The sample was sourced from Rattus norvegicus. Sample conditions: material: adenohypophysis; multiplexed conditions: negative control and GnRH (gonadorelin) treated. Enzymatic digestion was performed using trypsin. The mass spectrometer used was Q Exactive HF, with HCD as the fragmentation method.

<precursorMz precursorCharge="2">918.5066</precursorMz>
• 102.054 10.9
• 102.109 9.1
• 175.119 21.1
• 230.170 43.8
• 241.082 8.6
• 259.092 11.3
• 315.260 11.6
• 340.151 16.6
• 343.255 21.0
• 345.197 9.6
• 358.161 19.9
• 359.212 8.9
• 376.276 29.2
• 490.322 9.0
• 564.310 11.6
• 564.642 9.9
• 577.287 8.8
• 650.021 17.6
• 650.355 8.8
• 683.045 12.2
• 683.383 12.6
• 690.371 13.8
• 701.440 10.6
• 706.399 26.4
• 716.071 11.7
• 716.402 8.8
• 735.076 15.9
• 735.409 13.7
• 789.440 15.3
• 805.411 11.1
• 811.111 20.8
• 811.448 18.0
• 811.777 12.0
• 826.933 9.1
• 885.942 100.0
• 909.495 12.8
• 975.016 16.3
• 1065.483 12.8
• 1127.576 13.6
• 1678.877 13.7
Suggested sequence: [TMT6plex]-ESMLVEWEQVK[TMT6plex] - 0.90
Modified residues: a TMT 6/10/11-plex tag on the N-terminus and a TMT 6/10/11-plex tag on K11 | Chemical formula: C77[13C]8H136N16[15N]2O24S | Explained intensity: 21% | From protein: Nuclear pore complex protein Nup93 (Nup93, Q66HC5) | Location: 131-141 | Measured neutral mass: 1834.999 Da
Marked peaks:
m/z 230.170: tag ion
m/z 376.276: y1
m/z 789.440: b5
m/z 690.371: b4
m/z 909.495: precursor-H2O++
m/z 102.054: Imm-E
m/z 359.212: b1
m/z 577.287: b3